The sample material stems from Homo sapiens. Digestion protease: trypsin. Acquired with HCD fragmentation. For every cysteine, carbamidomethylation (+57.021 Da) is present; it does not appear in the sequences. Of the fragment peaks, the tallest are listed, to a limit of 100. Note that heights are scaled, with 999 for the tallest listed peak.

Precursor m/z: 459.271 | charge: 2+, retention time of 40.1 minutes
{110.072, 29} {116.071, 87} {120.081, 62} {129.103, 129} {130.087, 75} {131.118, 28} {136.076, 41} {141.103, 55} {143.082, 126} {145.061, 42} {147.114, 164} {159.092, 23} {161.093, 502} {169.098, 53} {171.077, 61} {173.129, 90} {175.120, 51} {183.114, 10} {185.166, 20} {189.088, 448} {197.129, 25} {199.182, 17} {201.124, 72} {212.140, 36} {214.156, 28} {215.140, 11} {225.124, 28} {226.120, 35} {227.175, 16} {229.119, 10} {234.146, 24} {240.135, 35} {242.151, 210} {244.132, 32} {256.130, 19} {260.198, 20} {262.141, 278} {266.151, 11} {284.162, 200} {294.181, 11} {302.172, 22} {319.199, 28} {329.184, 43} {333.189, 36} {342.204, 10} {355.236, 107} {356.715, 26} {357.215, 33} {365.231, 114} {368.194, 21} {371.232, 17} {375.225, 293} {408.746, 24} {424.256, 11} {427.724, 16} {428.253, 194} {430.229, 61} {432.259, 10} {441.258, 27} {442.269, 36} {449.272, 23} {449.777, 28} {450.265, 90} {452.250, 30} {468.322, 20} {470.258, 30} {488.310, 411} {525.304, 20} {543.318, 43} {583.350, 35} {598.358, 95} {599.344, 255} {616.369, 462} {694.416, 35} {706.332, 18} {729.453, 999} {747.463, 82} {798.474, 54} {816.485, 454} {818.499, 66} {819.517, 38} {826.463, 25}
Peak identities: y1 +K at 147.114 | y2 +D at 262.141 | y3 +L at 375.225 | y4 +I at 488.310 | y5 +Q at 616.369 | y6 +L at 729.453 | y6++ at 365.231 | y7 +S at 816.485 | y7++ at 408.746 | b2 +TS at 189.088 | b3 +L at 302.172 | b4 +Q at 430.229 | b5 +I at 543.318 | y1-H2O at 129.103 | y1-NH3 at 130.087 | y2-H2O at 244.132 | y3-H2O at 357.215 | y5-H2O at 598.358 | y5-NH3 at 599.344 | y6-NH3++ at 356.715 | y7-H2O at 798.474 | b2-H2O at 171.077 | b3-H2O at 284.162 | b5-H2O at 525.304 | a2 at 161.093 | p-H2O++ at 450.265 | SL-CO internal at 173.129 | SL-H2O internal at 183.114 | IL-CO internal at 199.182 | SL internal at 201.124 | LQ-CO internal at 214.156 | IL internal at 227.175 | LD internal at 229.119 | LQ internal at 242.151 | SLQ internal at 329.184 | ILD internal at 342.204 | LQI internal at 355.236 | SLQI internal at 442.269 | LQIL internal at 468.322
Proposed peptides:
1) TSLQILDK: 0.99
Mods: none
Monoisotopic mass: 916.5229 Da
Organism: Homo sapiens